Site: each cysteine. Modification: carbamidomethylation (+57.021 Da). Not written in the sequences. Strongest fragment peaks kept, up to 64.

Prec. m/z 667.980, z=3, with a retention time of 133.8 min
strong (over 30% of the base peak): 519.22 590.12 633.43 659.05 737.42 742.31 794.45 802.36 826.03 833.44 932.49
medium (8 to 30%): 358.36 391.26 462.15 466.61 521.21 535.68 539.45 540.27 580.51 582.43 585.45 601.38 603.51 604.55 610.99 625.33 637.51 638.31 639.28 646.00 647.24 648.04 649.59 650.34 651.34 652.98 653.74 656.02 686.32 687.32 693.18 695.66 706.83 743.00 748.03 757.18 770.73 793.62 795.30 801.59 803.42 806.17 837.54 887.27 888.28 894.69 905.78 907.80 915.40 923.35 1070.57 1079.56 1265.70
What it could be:
1) (carb)-ERDELFVFEGFAGADEK (weak)
Measured neutral mass: 2000.918 Da
Assignments: 932.49 is b7 | 519.22 is y5 | 794.45 is y8 | 833.44 is b6 | 742.31 is b12^2+ | 590.12 is y6 | 737.42 is y7 | 659.05 is y12^2+ | 633.43 is b10^2+ | 923.35 is y9 | 535.68 is y10^2+ | 462.15 is y4 | 540.27 is b8^2+ | 1079.56 is b8 | 585.45 is y11^2+ | 686.32 is b5 | 1265.70 is b10 | 1070.57 is y10 | 795.30 is y8 13C | 391.26 is y3 | 915.40 is y16^2+ or b7-NH3 | 687.32 is b5 13C | 837.54 is y15^2+

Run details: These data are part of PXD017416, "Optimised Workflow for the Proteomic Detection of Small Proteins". The sample material stems from Bacillus subtilis subsp. subtilis str. 168. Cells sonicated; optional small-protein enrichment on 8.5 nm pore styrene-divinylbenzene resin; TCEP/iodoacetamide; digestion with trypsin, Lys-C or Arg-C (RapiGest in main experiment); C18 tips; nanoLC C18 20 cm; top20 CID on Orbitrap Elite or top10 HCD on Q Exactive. The sample: strain: 168 trp+; material: cells; extract: Lys-C digest; method: LTQ Orbitrap Elite, CID. Digest: trypsin. Fragmentation technique: CID. The fragment scans are low resolution (about ±0.5 m/z).